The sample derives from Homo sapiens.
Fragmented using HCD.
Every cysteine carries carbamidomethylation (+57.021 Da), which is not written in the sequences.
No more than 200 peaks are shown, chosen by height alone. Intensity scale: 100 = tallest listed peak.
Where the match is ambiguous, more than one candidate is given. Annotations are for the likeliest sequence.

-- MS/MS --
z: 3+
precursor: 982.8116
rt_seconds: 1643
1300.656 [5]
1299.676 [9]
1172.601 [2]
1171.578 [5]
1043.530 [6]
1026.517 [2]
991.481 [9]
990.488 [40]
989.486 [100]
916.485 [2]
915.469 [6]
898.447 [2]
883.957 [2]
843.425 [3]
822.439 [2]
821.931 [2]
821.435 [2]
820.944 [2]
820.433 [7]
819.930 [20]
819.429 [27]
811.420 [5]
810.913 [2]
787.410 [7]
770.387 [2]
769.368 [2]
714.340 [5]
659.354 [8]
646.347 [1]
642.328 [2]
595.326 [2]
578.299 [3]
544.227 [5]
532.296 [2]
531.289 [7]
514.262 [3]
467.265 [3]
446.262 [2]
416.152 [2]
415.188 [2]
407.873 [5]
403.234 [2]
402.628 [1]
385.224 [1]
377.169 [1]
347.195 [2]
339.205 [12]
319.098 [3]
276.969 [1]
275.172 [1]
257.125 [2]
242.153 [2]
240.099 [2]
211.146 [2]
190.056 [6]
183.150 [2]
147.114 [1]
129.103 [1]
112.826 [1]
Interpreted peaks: y1 (147.11), y2 (275.17), y3 (403.23), y4 (531.29), y5 (659.35), y6 (787.41), y7 (915.47), y8 (1043.53), y9 (1171.58), y1-H2O (129.10), y3-H2O (385.22), y4-NH3 (514.26), y5-NH3 (642.33), y6-NH3 (770.39), y7-NH3 (898.45), y8-NH3 (1026.52), y4 isotope (532.30)
Match: IYVCQESLQLREQQQQQQQQQQK
Assignment confidence: 0.90
Mods: only the fixed ones
Molecular formula: C122H200N40O43S
Calculated mass: 2945.4414 Da
Bond coverage: 9 of 22
Residues whose order the peaks leave open: I1-Q14